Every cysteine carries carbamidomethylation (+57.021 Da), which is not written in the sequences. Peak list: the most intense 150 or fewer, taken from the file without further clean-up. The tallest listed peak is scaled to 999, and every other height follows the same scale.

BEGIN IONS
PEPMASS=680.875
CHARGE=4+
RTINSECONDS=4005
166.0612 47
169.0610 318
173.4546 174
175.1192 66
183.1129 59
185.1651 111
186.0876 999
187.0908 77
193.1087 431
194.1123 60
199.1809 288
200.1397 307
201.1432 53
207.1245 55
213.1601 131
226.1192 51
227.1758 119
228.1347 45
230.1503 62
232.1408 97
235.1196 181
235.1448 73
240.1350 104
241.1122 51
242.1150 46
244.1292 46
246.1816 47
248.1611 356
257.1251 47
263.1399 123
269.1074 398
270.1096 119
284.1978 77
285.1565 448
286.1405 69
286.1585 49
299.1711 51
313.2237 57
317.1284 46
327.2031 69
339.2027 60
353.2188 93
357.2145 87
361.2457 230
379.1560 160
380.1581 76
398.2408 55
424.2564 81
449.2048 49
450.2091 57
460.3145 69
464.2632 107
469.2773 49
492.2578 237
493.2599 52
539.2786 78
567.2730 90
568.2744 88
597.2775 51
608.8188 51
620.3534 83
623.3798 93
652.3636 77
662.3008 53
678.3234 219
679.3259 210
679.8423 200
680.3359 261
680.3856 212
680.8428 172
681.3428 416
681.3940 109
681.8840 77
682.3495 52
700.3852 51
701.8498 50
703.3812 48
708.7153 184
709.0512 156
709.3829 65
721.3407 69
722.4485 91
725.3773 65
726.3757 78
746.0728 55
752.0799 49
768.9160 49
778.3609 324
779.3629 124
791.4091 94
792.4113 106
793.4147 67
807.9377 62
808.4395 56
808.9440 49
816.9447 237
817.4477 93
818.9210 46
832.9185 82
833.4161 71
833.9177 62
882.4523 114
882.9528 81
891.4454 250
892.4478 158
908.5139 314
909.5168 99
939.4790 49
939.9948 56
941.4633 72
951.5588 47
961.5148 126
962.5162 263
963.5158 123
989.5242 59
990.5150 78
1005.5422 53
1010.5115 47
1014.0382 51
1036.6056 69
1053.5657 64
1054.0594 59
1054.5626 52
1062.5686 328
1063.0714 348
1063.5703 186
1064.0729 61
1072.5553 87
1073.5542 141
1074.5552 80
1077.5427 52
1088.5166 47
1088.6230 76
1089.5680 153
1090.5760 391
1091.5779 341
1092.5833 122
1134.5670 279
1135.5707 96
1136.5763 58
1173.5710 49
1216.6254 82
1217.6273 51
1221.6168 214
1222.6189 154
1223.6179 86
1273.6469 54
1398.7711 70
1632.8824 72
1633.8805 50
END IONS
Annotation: 248.16 = y2 +TK | 361.25 = y3 +L | 460.31 = y4 +V | 623.38 = y5 +Y | 722.45 = y6 +V | 908.51 = y8 +GE | 1036.61 = y9 +K | 1398.77 = y12 +TNF | 1632.88 = y14 +PH | 816.94 = y14++ | 1014.04 = y18++ | 1062.57 = y19++ +P | 708.72 = y19+++ | 186.09 = b2 +GQ | 285.16 = b3 +V | 398.24 = b4 +L | 469.28 = b5 +A | 951.56 = b10 | 1088.62 = b11 +H | 230.15 = y2-H2O | 807.94 = y14-H2O++ | 1053.57 = y19-H2O++ | 169.06 = b2-NH3 | 339.20 = b7-NH3++ | 242.12 = int. PGS | 284.20 = int. VLA | 286.14 = int. GEV | 313.22 = int. LAK | 449.20 = int. GEVY | 450.21 = int. PHTN | 492.26 = int. PGSIH | 597.28 = int. PHTNF | 725.38 = int. PHTNFK | 187.09 = b2 isotope | 286.16 = b3 isotope | 493.26 = int. PGSIH isotope | 709.05 = y19+++ isotope | 709.38 = y19+++ 2nd isotope | 808.44 = y14-H2O++ isotope | 808.94 = y14-H2O++ 2nd isotope | 817.45 = y14++ isotope | 909.52 = y8 isotope | 1054.06 = y19-H2O++ isotope | 1054.56 = y19-H2O++ 2nd isotope | 1063.07 = y19++ isotope | 1063.57 = y19++ 2nd isotope | 1064.07 = y19++ 3rd isotope | 1633.88 = y14 isotope
Top hit: GQVLAKPGSIHPHTNFKGEVYVLTK, 99%
Monoisotopic mass: 2719.4810 Da | Backbone bonds with an ion: 16 of 24 | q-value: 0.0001 | Source protein: Elongation factor Tu (tuf, Q8R603) | Protein's organism: Fusobacterium nucleatum | Measured neutral mass: 2719.471 Da
Looks chimeric with: HMQGLLPYGEGR (2+, m/z 679.34): 175.12 = y1 | 232.14 = y2 | 269.11 = b2 | 567.27 = b5 | 678.32 = y6 | 791.41 = y7 | 961.51 = y9 | 1089.57 = y10

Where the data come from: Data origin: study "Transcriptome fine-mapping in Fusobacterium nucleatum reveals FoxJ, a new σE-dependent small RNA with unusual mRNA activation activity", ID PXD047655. Sample origin: Fusobacterium nucleatum subsp. nucleatum ATCC 23726. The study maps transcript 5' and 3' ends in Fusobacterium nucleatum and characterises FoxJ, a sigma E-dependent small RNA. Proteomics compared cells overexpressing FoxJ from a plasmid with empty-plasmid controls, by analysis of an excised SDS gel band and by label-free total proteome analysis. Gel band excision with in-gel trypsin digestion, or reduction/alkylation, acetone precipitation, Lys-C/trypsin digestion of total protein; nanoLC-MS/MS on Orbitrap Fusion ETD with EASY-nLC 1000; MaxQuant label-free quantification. Recorded for this sample: strain: ATCC 23726; material: cells; genome: NZ_CP028109.1. Cleaved with trypsin. Measured on Orbitrap Fusion (HCD).